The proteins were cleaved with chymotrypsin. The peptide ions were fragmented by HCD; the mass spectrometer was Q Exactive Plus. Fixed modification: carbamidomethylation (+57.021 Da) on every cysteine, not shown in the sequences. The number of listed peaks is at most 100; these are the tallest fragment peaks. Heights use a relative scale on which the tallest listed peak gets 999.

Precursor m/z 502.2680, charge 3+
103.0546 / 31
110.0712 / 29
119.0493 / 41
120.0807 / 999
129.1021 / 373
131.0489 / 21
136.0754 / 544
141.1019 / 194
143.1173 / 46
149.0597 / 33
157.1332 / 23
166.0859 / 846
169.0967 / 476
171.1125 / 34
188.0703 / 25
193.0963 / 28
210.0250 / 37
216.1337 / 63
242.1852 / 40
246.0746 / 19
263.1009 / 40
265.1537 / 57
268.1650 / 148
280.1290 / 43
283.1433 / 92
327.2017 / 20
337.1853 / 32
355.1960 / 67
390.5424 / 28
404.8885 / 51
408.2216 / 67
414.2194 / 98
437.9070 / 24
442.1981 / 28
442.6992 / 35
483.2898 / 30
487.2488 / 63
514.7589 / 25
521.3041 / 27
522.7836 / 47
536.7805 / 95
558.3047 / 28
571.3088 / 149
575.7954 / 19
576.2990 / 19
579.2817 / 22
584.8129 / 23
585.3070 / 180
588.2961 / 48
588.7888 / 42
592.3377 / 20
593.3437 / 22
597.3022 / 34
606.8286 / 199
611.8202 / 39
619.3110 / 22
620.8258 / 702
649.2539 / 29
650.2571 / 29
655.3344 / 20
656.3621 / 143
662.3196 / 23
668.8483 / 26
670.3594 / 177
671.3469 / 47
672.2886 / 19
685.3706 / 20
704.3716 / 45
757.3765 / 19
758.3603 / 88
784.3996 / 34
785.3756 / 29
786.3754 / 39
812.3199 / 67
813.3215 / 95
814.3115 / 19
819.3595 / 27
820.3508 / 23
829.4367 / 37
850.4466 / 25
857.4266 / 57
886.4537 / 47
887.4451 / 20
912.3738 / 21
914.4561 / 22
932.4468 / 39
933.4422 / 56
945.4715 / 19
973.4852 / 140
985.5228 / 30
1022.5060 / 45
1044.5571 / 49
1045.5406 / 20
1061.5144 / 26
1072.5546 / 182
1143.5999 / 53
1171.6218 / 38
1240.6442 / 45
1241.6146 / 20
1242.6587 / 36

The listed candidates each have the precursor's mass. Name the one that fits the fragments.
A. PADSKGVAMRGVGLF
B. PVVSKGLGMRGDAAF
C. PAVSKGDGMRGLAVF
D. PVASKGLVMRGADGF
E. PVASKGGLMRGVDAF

Best fit: C

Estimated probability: 99%
Peak assignments: y1 = 166.09, y2 = 265.15, y10 = 1022.51, y13^2+ = 668.85, y14^2+ = 704.37, b2 = 169.10, b3 = 268.17, b4 = 355.20, b5 = 483.29, b7 = 655.33, b12^2+ = 585.31, b13 = 1240.64, b13^2+ = 620.83, b14^2+ = 670.36, b4-H2O = 337.19, b12-H2O^2+ = 576.30, b13-H2O^2+ = 611.82, a2 = 141.10, a4 = 327.20, int(AV-CO) = 143.12, int(AV) = 171.11, int(SK) = 216.13, imm F = 120.08